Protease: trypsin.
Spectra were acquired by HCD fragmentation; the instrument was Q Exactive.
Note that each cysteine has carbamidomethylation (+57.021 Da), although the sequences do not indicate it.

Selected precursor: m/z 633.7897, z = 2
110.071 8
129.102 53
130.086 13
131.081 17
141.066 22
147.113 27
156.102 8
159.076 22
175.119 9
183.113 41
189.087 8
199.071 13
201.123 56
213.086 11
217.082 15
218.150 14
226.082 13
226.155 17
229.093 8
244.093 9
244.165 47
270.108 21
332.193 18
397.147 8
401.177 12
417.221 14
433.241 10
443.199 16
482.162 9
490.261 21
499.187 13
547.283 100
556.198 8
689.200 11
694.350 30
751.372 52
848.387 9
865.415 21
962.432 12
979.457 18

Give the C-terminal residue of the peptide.
Lysine, K.

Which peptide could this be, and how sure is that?
ASENNGFGGTNAK
Match confidence: 99%

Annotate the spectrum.
y1-H2O+ (129.102), y1-NH3+ (130.086), a2+ (131.081), b2-H2O+ (141.066), y1+ (147.113), b2+ (159.076), int SE-CO (189.087), int SE-H2O (199.071), y2-NH3+ (201.123), int SE (217.082), y2+ (218.150), int EN-H2O (226.082), int NN (229.093), int EN (244.093), b3-H2O+ (270.108), y3+ (332.193), y4+ (433.241), y5+ (490.261), y6+ (547.283), b6-NH3+ (556.198), y7+ (694.350), y8+ (751.372), y9-NH3+ (848.387), y9+ (865.415), y10-NH3+ (962.432), y10+ (979.457)

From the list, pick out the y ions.
y1, y2, y3, y4, y5, y6, y7, y8, y9 and y10.

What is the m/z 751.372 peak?
m/z 751.372 is y8+: the last 8 residues (GFGGTNAK), charge 1+.